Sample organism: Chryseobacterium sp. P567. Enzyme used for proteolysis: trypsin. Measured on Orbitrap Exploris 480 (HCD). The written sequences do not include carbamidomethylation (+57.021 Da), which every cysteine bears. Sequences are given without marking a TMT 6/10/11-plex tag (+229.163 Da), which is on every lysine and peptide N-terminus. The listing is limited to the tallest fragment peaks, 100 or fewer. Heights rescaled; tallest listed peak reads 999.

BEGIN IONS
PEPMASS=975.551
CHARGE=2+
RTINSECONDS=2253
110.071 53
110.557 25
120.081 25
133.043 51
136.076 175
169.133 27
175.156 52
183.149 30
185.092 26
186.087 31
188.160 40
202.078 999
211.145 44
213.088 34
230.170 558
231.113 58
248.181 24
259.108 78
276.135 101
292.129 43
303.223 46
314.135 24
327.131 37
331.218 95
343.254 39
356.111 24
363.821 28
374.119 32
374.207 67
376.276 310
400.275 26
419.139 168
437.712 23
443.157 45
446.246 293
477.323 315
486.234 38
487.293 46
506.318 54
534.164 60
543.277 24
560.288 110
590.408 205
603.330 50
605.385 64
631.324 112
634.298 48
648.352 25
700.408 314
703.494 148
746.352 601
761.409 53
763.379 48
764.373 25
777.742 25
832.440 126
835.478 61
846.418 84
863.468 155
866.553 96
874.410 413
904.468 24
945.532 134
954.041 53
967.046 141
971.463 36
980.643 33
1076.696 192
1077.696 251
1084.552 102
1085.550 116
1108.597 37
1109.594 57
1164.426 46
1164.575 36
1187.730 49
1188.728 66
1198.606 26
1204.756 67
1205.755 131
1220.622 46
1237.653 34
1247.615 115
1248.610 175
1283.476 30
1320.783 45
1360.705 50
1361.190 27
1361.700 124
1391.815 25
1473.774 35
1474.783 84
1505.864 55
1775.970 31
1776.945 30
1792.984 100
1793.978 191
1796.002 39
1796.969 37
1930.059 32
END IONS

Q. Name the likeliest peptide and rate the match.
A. TDNADQPLYLITK
How sure: almost certain, 99%

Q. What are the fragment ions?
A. y1 = 376.276 | y2 = 477.323 | y3 = 590.408 | y4 = 703.494 | y5 = 866.553 | y7 = 1076.696 | y8 = 1204.756 | b1 = 331.218 | b2 = 446.246 | b3 = 560.288 | b4 = 631.324 | b5 = 746.352 | b6 = 874.410 | b7 = 971.463 | b8 = 1084.552 | b9 = 1247.615 | b10 = 1360.705 | b11 = 1473.774 | y8-NH3 = 1187.730 | a1 = 303.223 | a4 = 603.330 | a6 = 846.418 | precursor-NH3^2 = 967.046 | PLY internal = 374.207 | PLYL internal = 487.293 | imm Y = 136.076 | intact tag = 230.170 | y7 13C = 1077.696 | b8 13C = 1085.550 | y8-NH3 13C = 1188.728 | b9 13C = 1248.610

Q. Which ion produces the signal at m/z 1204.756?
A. m/z 1204.756 is identified as y8, representing the last 8 residues (QPLYLITK), charge 1+.

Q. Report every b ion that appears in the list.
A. b1, b2, b3, b4, b5, b6, b7, b8, b9, b10 and b11.